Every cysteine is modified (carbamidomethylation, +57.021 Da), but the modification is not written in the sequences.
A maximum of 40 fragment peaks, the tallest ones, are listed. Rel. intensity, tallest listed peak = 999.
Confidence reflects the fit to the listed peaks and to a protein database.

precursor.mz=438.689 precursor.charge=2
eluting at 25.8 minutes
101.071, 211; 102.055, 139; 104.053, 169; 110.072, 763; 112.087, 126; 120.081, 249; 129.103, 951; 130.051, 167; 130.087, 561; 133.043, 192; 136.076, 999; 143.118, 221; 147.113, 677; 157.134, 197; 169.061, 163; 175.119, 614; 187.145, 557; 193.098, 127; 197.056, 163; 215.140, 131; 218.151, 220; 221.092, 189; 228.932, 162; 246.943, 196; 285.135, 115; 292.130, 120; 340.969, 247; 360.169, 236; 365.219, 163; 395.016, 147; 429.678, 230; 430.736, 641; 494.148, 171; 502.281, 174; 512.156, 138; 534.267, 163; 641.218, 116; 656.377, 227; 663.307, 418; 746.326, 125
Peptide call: (ac)-DGCHFAK
P(correct): 0.80
Peak assignments:
m/z 110.072: immonium H
m/z 120.081: immonium F
m/z 129.103: y1-H2O+
m/z 130.051: a1+
m/z 130.087: y1-NH3+
m/z 133.043: immonium C(cam)
m/z 147.113: y1+
m/z 197.056: b2-H2O+
m/z 218.151: y2+
m/z 360.169: y6++
m/z 365.219: y3+
m/z 429.678: prec-H2O++
m/z 494.148: b4-H2O+
m/z 502.281: y4+
m/z 512.156: b4+
m/z 641.218: b5-H2O+

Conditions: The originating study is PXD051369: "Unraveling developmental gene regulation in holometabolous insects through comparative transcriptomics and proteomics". The specimen is from Bombyx mori. Conditions of this sample: material: whole animal; time: pupa, day 3 post-pupation; stage: pupa. The protease here was trypsin. Fragmentation by HCD; spectra measured on Orbitrap Exploris 480.